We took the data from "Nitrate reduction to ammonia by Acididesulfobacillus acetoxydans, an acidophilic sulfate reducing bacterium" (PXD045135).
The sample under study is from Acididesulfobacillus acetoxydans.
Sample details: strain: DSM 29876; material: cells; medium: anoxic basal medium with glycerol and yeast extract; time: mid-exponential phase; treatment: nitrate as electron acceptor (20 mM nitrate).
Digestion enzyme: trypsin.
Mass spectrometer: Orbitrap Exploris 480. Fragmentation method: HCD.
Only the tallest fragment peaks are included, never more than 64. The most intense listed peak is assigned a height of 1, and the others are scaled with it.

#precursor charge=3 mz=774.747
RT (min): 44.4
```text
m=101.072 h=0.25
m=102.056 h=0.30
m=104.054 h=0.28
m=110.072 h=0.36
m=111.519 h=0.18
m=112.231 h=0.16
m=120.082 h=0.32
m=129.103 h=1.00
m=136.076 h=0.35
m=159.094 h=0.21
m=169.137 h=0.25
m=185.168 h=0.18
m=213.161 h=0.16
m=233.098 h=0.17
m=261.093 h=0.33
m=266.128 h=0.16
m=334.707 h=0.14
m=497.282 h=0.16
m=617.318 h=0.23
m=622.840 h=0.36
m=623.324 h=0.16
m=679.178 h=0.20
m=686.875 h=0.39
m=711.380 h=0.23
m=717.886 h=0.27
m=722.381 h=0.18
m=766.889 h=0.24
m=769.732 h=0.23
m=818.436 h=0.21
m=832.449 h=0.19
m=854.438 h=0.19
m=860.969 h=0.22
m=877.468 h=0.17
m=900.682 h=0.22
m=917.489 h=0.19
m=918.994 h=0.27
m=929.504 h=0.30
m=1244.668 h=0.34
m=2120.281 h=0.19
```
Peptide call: MELLTDLYVSELIGKPVMDR (confidence 60%); else other (confidence 40%)
Observed mass: 2321.219 Da
Annotated peaks:
102.056  Imm-E
104.054  Imm-M
136.076  Imm-Y
233.098  a2
261.093  b2
617.318  y5
622.840  y11^2
1244.668  y11